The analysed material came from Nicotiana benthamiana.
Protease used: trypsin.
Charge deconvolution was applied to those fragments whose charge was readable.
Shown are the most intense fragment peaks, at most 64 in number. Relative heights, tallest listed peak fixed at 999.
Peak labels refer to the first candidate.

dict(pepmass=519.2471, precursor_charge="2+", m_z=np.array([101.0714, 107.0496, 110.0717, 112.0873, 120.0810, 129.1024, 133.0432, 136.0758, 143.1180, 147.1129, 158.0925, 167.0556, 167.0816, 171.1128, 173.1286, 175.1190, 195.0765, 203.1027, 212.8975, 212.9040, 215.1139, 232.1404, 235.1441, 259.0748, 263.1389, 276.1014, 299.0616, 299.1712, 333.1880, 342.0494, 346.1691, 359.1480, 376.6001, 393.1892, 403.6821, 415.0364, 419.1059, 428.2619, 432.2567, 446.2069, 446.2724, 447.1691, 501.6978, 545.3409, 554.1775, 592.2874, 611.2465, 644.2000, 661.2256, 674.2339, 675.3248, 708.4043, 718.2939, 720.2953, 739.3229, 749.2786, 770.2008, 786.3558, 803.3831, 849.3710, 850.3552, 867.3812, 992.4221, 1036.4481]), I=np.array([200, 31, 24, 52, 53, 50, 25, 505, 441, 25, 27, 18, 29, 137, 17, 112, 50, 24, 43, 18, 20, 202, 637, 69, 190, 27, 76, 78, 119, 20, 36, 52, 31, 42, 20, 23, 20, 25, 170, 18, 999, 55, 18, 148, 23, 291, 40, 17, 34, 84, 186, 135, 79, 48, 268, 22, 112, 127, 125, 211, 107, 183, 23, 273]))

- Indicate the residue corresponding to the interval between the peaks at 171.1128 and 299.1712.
  For a gap of 128.0584, the match is glutamine (Q), with residue mass 128.0586.

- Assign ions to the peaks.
  143.1180	a2
592.2874	y5
739.3229	y6
849.3710	y7-18
232.1404	y2
101.0714	Q immonium
675.3248	y6-64
867.3812	y7
432.2567	y4
171.1128	b2
803.3831	y7-64
175.1190	y1
850.3552	y7-17
299.1712	b3
112.0873	R-17 immonium
158.0925	y1-17
133.0432	C(cam) immonium
215.1139	y2-17
446.2069	b4

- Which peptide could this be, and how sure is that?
  1. GLQM[Oxidation]C[Carbamidomethyl]SLGR | 0.99

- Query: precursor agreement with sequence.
  Against the calculated m/z of 519.2470, the error is +0.3 ppm.

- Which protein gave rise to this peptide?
  Clustered mitochondria protein isoform X1 (LOC104238675, A0A1U7XKJ6, Nicotiana sylvestris), residues 732 to 740 (other genes whose proteins hold it: 2).